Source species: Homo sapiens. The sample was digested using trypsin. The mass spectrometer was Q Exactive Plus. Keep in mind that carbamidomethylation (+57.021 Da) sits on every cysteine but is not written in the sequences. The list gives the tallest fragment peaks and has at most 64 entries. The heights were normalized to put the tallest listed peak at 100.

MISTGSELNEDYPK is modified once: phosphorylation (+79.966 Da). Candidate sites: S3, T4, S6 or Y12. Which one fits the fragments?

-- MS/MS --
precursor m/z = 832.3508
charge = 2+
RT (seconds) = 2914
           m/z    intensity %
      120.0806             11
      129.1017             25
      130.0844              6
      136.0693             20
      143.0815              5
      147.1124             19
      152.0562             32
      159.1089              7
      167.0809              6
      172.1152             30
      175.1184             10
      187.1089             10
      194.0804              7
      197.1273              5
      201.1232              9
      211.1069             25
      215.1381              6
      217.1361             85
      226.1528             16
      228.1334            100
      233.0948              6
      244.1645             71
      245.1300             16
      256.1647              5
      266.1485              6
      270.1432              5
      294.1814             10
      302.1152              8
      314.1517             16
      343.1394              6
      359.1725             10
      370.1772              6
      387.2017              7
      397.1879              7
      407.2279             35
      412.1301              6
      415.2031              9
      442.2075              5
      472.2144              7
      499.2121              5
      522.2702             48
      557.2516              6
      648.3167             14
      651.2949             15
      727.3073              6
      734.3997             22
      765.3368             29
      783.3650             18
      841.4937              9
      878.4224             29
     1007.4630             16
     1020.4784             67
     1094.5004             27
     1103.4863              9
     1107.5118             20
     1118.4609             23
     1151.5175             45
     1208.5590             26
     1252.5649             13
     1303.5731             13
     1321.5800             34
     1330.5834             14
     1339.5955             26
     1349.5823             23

Fits S3, not T4: b3+ at 412.1301 and y11+ at 1252.5649. y9+ at 1094.5004, y10+ at 1151.5175 and y11+ at 1252.5649 can be explained by S3 but not by S6. The assignment to S3 agrees with y3+ at 407.2279, y6+ at 765.3368 and y10+ at 1151.5175, while the assignment to Y12 does not. MIS[Phospho]TGSELNEDYPK, modified at S3.

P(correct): 99%
Assignments: y1+ (147.11) | y2+ (244.16) | y3+ (407.23) | y5+ (651.29) | y6+ (765.34) | y7+ (878.42) | y8+ (1007.46) | y9+ (1094.50) | y10+ (1151.52) | y11+ (1252.56) | b2+ (245.13) | b3+ (412.13) | y1-H2O+ (129.10) | y1-NH3+ (130.08) | y2-H2O+ (226.15) | y12-H3PO4+ (1321.58) | b3-H3PO4+ (314.15) | b4-H3PO4+ (415.20) | a2+ (217.14) | prec-H3PO4++ (783.37) | LN internal (228.13)